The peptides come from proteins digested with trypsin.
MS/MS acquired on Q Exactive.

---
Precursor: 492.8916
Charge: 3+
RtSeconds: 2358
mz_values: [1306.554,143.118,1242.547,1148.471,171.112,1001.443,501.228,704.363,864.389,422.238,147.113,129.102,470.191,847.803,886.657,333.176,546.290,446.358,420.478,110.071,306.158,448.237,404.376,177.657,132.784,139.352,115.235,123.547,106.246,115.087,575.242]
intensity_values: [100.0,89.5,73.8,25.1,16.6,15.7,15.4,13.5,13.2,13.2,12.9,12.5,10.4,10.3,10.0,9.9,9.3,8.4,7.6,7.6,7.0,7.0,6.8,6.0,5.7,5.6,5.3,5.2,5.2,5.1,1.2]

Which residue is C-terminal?
K = lysine.

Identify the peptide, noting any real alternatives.
GIASM[Oxidation]HC[Carbamidomethyl]SANVGEK (firm)

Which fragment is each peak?
imm H 110.071
y1-H2O 129.102
a2 143.118
y1 147.113
b2 171.112
y3 333.176
y9^2+ 501.228
y5 546.290
y7 704.363
y8 864.389
y9 1001.443
y10 1148.471
y12-CH4SO 1242.547
y12 1306.554

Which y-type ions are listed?
y1, y3, y5, y7, y8, y9, y10 and y12.

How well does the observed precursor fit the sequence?
The computed m/z is 492.8905; the error is therefore +2.2 ppm.